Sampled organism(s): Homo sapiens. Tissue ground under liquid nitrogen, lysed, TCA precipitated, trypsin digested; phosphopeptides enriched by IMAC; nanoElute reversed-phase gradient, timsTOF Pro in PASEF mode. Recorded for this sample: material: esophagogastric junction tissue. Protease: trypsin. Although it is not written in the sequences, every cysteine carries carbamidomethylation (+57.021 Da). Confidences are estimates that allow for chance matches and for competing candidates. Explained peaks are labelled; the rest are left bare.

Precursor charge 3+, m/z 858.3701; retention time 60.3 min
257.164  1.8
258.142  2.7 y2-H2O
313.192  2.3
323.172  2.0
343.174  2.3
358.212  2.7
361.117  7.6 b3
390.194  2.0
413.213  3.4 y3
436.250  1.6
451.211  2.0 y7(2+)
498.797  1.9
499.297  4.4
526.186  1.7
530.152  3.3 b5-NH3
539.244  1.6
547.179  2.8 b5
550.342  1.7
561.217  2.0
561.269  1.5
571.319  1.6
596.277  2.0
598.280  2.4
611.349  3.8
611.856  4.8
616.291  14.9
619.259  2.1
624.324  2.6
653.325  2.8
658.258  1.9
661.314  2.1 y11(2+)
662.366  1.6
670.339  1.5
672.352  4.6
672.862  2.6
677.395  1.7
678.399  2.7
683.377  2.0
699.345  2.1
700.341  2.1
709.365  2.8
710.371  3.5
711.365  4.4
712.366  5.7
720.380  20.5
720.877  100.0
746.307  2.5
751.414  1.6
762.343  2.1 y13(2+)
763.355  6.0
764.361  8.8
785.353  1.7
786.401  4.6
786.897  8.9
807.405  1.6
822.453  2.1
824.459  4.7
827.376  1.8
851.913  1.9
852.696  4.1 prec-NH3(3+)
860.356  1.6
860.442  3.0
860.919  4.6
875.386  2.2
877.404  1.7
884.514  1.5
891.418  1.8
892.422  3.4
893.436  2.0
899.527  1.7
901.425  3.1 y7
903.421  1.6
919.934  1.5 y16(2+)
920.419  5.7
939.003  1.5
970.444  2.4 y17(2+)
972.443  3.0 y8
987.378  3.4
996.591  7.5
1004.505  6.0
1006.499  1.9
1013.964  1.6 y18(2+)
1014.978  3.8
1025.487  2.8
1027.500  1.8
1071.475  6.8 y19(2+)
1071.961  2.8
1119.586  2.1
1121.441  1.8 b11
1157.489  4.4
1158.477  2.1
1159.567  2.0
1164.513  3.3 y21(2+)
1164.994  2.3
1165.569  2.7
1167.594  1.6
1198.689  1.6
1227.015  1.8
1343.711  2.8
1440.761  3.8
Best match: MNDADSTSVEAMYSVASQCLHEK (90%)
PTMs: only the fixed ones | Chemical formula: C104H165N29O41S3 | Monoisotopic mass: 2572.0880 Da | Precursor mass error: +0.2 ppm | Cleavages seen: 12 of 22 | Protein match: Interleukin-1 receptor-associated kinase 4 (IRAK4, Q9NWZ3) | Protein's organism: Homo sapiens | Order not shown by the fragments: M1-N2, S8-E10, Y13-V15, S17-L20, H21-K23
Probable co-eluting peptide: AAMPPQIIQFPEDQK/2 at m/z 856.94, with y5 = 616.291; b7 = 709.365; y6 = 763.355; b8 = 822.453; y7 = 891.418; y8 = 1004.505